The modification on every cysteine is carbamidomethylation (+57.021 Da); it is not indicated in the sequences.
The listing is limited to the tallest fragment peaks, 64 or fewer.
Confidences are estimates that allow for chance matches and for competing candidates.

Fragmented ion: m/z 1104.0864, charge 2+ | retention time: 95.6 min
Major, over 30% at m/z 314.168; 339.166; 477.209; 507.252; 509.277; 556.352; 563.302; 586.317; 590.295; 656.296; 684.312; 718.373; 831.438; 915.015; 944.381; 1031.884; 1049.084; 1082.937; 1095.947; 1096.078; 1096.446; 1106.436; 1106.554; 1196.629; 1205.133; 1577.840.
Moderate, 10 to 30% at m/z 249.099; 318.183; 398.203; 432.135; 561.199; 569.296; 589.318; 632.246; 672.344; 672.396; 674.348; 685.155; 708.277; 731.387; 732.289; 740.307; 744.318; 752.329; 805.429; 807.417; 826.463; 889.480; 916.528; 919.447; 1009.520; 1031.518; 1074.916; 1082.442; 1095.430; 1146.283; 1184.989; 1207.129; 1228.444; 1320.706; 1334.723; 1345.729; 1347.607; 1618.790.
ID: [Gln->pyro-Glu]-QHVELLQIFIDHELNTFK (fairly high)
Modifications: cyclisation to pyroglutamate on the N-terminus
Formula: C103H155N25O29
Calculated monoisotopic mass: 2206.1423 Da
Cleavages seen: 5 of 17
Ion assignments: b2 = 249.099, b4 = 477.209, y4 = 509.277, b5 = 590.295, b7 = 831.438

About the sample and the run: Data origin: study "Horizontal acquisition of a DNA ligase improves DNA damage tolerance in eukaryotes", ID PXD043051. Organism(s): Adineta vaga. Enzyme used for proteolysis: trypsin. Which instrument? timsTOF Pro.